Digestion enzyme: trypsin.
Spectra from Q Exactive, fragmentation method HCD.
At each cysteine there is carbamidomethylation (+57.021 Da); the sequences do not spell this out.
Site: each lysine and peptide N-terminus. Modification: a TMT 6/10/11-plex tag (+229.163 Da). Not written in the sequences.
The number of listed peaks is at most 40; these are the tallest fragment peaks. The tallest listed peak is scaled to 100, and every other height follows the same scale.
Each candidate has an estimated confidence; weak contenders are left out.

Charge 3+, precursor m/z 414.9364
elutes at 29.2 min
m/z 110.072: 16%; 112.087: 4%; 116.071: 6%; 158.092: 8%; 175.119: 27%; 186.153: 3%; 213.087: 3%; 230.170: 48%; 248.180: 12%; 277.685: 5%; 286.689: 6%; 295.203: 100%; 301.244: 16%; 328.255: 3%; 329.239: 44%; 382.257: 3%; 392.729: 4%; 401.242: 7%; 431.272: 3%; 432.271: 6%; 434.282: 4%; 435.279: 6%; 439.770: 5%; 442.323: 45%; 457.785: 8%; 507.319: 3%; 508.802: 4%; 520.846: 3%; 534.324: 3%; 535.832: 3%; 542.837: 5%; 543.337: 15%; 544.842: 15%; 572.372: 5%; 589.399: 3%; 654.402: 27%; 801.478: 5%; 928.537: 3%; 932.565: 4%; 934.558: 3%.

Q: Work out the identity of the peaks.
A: 175.119 y1; 589.399 y3; 295.203 y3(2+); 801.478 y5; 401.242 y5(2+); 457.785 y6(2+); 329.239 b1; 442.323 b2; 654.402 b4; 158.092 y1-NH3; 572.372 y3-NH3; 286.689 y3-NH3(2+); 392.729 y5-NH3(2+); 301.244 a1; 213.087 int PD; 112.087 R-NH3 immonium; 230.170 intact tag

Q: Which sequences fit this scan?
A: VLPDGKR
Chance of being right: 95%

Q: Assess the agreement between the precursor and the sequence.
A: From the calculated m/z, 414.9360, an error of +1.0 ppm follows.

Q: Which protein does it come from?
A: Angio-associated, migratory cell protein (Aamp, G3V7V2), residues 224 to 230.